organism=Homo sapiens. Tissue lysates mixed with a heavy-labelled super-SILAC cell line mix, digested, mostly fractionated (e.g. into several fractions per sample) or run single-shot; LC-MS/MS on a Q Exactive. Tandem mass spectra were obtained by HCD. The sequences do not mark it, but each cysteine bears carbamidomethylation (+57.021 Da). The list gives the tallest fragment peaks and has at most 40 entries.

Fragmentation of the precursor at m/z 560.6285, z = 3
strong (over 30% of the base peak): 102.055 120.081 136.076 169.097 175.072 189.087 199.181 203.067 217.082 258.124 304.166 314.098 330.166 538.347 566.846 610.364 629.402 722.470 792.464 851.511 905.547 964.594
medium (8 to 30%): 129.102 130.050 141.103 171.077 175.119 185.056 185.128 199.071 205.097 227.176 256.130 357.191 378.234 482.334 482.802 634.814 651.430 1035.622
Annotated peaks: y1 +R 175.119; y4 +HLL 538.347; y5 +I 651.430; y6 +A 722.470; y7 +E 851.511; y8 +I 964.594; y8++ 482.802; y9 +A 1035.622; y10++ +P 566.846; y11++ +S 610.364; b2 +DS 203.067; b2-H2O 185.056; b3-H2O 314.098; a2 175.072; int(SPA) 256.130; immonium E 102.055
Best hit: DSEESPAIEAIHLLR, probability 99%
PTMs: none | Bonds covered: 10 of 14 | Protein: Delta-aminolevulinic acid dehydratase (ALAD, P13716) | Neutral mass: 1678.864 Da | Order taken from the database: D1-S2, H12-L14